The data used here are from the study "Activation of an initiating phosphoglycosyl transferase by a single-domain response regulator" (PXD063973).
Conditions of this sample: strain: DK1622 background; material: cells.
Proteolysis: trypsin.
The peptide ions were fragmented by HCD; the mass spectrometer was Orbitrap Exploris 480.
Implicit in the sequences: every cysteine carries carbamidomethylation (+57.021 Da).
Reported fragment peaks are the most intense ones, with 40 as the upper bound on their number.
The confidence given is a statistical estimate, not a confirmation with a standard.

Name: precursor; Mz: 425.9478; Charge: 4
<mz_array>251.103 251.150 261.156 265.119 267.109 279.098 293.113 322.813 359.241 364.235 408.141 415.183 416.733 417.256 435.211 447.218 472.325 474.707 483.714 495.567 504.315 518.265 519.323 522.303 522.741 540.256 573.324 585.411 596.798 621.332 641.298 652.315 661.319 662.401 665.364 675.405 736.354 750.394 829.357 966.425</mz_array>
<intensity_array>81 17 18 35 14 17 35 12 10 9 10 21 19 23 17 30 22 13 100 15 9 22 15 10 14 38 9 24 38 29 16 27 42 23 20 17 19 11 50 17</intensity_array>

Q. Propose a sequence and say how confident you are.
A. TDYEILHGMGHGEGGK
Conf.: 0.99

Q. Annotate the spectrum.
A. 251.103: internal DY-CO | 251.150: internal LH | 261.156: y3+ | 265.119: internal YE-CO | 279.098: internal DY | 293.113: internal YE | 322.813: y10+++ | 364.235: internal ILH | 408.141: internal DYE | 415.183: y9++ | 447.218: y5+ | 474.707: y10-H2O++ | 483.714: y10++ | 495.567: y14+++ | 540.256: y11++ | 596.798: y12++ | 641.298: y7+ | 652.315: y13-H2O++ | 661.319: y13++ | 829.357: y9+ | 966.425: y10+